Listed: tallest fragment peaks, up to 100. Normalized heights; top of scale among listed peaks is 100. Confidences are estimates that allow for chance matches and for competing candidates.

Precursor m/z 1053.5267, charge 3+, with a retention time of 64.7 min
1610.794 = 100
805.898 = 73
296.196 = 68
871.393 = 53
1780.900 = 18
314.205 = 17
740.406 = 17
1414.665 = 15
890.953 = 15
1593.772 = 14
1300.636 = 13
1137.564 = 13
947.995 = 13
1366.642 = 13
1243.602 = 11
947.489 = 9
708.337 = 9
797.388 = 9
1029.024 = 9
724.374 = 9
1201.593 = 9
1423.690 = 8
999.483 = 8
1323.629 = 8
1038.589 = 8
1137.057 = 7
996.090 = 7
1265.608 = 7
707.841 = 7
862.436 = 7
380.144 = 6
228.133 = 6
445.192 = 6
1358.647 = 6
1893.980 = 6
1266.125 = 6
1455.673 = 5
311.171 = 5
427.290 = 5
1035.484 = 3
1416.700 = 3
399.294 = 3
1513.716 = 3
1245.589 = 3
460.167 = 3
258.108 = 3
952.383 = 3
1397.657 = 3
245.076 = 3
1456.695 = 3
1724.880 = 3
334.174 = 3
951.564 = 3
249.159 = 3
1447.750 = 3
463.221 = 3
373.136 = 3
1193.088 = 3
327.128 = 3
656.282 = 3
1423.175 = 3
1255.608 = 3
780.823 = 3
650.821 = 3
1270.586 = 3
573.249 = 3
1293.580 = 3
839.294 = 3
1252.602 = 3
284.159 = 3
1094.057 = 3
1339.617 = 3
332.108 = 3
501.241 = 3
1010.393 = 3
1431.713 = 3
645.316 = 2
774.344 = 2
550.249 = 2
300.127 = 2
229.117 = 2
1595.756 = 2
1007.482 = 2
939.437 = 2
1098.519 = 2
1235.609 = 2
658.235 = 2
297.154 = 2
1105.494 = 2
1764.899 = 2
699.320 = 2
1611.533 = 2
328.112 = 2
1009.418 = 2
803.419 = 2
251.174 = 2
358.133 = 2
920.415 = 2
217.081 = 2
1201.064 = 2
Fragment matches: 217.081 [int(SE)], 245.076 [int(DE)], 258.108 [int(EQ)], 296.196 [b3-H2O], 311.171 [int(PVN)], 314.205 [b3], 332.108 [int(SDE)], 334.174 [int(YIG)], 373.136 [int(DEQ)], 380.144 [int(SEY)], 399.294 [a4], 427.290 [b4], 445.192 [int(LSDE)], 460.167 [int(SDEQ)], 501.241 [y3], 650.821 [y10 2+], 699.320 [y11-NH3 2+], 707.841 [y11 2+], 708.337 [y11 2+ 13C], 774.344 [y5], 797.388 [y13-NH3 2+], 805.898 [y13 2+], 862.436 [y14 2+], 871.393 [y6], 890.953 [y15 2+], 947.489 [y16 2+], 947.995 [y16 2+ 13C], 999.483 [y7], 1029.024 [y17 2+], 1137.057 [y19 2+], 1137.564 [y19 2+ 13C], 1243.602 [y9], 1265.608 [b11], 1300.636 [y10], 1366.642 [y23 2+], 1397.657 [y11-NH3], 1414.665 [y11], 1423.175 [y24 2+], 1513.716 [y12], 1593.772 [y13-NH3], 1610.794 [y13], 1780.900 [y15], 1893.980 [y16]
Peptide: LTVLSDEQSEYIGIPVNGPFKPD(cam)TYRY
Probability correct: 70%
Could also be: something else, 30%
Precursor neutral mass: 3157.558 Da

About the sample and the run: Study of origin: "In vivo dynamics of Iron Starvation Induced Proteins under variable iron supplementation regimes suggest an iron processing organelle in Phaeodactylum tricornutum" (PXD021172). organism=Phaeodactylum tricornutum. Conditions of this sample: material: cells. The peptides come from proteins digested with trypsin. The mass spectrometer used for acquisition was Q Exactive Plus.